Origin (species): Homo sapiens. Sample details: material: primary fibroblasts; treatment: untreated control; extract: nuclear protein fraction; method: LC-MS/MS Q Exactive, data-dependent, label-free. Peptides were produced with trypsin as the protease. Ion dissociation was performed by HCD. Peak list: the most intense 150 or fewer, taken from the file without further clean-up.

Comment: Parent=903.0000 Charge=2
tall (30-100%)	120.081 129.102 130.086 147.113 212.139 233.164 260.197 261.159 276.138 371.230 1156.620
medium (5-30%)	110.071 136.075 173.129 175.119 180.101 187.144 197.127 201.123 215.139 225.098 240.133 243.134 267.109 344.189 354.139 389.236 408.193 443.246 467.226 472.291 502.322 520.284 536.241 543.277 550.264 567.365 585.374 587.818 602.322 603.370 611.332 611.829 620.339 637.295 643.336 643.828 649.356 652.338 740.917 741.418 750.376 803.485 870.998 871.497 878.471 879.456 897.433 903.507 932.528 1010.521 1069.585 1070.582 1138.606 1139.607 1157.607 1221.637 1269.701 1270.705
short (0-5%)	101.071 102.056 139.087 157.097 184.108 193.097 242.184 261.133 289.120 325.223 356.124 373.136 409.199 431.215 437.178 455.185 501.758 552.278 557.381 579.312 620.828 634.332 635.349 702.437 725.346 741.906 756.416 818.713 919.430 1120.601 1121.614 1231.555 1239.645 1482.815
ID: FLM[Oxidation]KLSHETVTIELK
Assignment confidence: 99%
Lower-ranked matches: none
Modified residues: oxidation on M3
Formula: C82H137N19O24S
Monoisotopic mass: 1803.9805 Da
Precursor error: +2.8 ppm
Explained intensity: 70%
Bond coverage: 13 of 14
Protein: Small nuclear ribonucleoprotein Sm D1 (SNRPD1, P62314)
Species: Homo sapiens
Measured neutral mass: 1803.985 Da
Explained peaks: y1 at 147.113, y2 at 260.197, y3 at 389.236, y4 at 502.322, y5 at 603.370, y6 at 702.437, y7 at 803.485, y8 at 932.528, y9 at 1069.585, y10 at 1156.620, y11 at 1269.701, y11(2+) at 635.349, b2 at 261.159, b3 at 408.193, b8(2+) at 501.758, b9(2+) at 552.278, b11(2+) at 652.338, y1-18 at 129.102, y1-17 at 130.086, y2-18 at 242.184, y3-18 at 371.230, y10-18 at 1138.606, b4-64 at 472.291, b5-64 at 585.374, b9-18(2+) at 543.277, b11-18(2+) at 643.336, b11-17(2+) at 643.828, a2 at 233.164, precursor-64(2+) at 870.998, int(LS-28) at 173.129, int(TI-28) at 187.144, int(TI-18) at 197.127, int(LS) at 201.123, int(TI) at 215.139, int(SH) at 225.098, int(IE) at 243.134, int(HE) at 267.109, int(M[Oxidation]K) at 276.138, int(SHE) at 354.139, int(ETVT) at 431.215, int(VTIE) at 443.246, int(SHET) at 455.185, int(LSHE) at 467.226, immonium E at 102.056, immonium H at 110.071, immonium F at 120.081, b3 13C at 409.199, precursor-64(2+) 13C at 871.497, y9 13C at 1070.582, y10-18 13C at 1139.607, y11 13C at 1270.705